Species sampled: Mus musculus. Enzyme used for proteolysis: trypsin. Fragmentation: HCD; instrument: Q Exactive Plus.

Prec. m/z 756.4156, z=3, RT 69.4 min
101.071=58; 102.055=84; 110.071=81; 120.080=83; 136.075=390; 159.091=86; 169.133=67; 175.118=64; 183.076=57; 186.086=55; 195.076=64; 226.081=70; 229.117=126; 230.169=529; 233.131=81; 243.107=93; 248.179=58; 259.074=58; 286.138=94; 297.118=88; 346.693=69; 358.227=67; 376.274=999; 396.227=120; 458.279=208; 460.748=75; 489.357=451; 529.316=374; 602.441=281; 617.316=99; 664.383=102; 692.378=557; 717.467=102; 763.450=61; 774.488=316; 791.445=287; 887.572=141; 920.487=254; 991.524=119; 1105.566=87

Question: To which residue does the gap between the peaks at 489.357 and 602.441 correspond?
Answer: The distance between the peaks is 113.084, which fits the residue mass of leucine or isoleucine (L/I), 113.084.

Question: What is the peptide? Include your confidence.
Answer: (tmt)-K(succ)AYVEANQM(ox)LGDLIK(tmt), very likely

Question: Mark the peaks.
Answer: 376.274 is y1+, 489.357 is y2+, 602.441 is y3+, 717.467 is y4+, 774.488 is y5+, 887.572 is y6+, 458.279 is b1+, 529.316 is b2+, 692.378 is b3+, 346.693 is b3++, 791.445 is b4+, 396.227 is b4++, 920.487 is b5+, 460.748 is b5++, 991.524 is b6+, 1105.566 is b7+, 617.316 is b8++, 664.383 is a3+, 763.450 is a4+, 186.086 is int AN, 229.117 is int VE, 243.107 is int NQ, 286.138 is int LGD, 101.071 is imm. Q, 102.055 is imm. E, 136.075 is imm. Y, 230.169 is cleaved tag

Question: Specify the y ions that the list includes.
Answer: y1, y2, y3, y4, y5 and y6.